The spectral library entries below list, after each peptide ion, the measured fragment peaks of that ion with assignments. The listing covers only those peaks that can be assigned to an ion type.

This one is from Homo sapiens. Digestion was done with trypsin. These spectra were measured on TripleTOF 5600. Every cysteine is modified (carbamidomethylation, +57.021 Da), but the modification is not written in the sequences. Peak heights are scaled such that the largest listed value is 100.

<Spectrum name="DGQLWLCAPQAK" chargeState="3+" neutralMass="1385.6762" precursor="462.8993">
<moz>86.0962 133.0417 159.0935 173.0537 218.1529 226.1174 272.1771 283.1087 297.1590 300.1732 301.1198 414.1939 443.2617 514.2977 600.2731 674.3370 713.3719 787.4160</moz>
<abundance>20 11 14 9 11 24 11 7 16 13 46 9 100 32 21 69 11 21</abundance>
<ion>"L/I immonium" "C(cam) immonium" "W immonium" "b2" "y2" "int(PQ)" "int(LW-CO)" "b3-H2O" "int(APQ)" "int(LW)" "b3" "b4" "y4" "y5" "b5" "y6" "b6" "y7"</ion>
</Spectrum>
Confidence: almost certain